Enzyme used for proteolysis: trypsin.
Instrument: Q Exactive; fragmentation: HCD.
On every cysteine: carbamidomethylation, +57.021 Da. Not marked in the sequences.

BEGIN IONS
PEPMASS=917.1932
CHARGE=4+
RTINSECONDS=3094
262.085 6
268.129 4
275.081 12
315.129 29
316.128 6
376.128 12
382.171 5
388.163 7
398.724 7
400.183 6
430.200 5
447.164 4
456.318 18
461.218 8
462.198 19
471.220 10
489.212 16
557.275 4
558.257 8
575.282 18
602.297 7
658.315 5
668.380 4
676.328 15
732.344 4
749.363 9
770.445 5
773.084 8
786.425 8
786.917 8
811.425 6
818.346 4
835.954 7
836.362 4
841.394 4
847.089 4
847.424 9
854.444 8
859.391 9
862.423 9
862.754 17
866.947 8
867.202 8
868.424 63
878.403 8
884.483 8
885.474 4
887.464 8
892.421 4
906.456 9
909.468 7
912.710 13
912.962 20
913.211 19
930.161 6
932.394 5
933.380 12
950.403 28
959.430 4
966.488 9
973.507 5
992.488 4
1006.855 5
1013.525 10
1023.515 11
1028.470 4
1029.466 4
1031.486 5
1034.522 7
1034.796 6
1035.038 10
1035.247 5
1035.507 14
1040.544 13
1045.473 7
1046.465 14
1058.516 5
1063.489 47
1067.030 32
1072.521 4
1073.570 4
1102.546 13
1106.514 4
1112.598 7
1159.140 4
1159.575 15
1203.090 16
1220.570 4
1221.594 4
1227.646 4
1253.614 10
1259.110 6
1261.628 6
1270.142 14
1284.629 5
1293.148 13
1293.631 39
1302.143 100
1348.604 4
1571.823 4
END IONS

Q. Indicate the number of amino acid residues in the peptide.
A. It contains 33 residues.

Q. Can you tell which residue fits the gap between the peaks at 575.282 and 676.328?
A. The gap is 101.046, which matches threonine (T), residue mass 101.048.

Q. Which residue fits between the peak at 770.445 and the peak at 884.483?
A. For a gap of 114.038, the match is asparagine (N), with residue mass 114.043.

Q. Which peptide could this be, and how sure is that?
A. NAEFLTCNIPTSNASNNM(+15.99)VTTEKVENGQEPVIK (near certain, 99%)

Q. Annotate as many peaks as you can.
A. 262.085 int TC | 275.081 int CN | 315.129 b3 | 316.128 int SNN | 376.128 int TCN | 388.163 int CNI | 400.183 int PTSN | 456.318 y4 | 462.198 b4 | 471.220 int PTSNA | 489.212 int LTCN | 557.275 b5-18 | 558.257 b5-17 | 575.282 b5 | 658.315 b6-18 | 676.328 b6 | 770.445 y7 | 786.425 y14^2 | 818.346 b7-18 | 835.954 y15^2 | 836.362 b7 | 868.424 y24^3 | 884.483 y8 | 909.468 y16^2 | 932.394 b8-18 | 933.380 b8-17 | 950.403 b8 | 966.488 y17^2 | 1013.525 y9 | 1023.515 y18^2 | 1045.473 b9-18 | 1046.465 b9-17 | 1058.516 y19-17^2 | 1063.489 b9 | 1067.030 y19^2 | 1102.546 y20^2 | 1112.598 y10 | 1159.575 y21^2 | 1203.090 y22^2 | 1253.614 y23^2 | 1270.142 y24-64^2 | 1293.631 y24-17^2 | 1302.143 y24^2 | 1348.604 b12 | 1571.823 y14

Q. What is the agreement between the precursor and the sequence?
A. m/z calculated: 917.1910. Resulting error: +2.4 ppm.

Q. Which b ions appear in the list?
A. b3, b4, b5, b6, b7, b8, b9 and b12.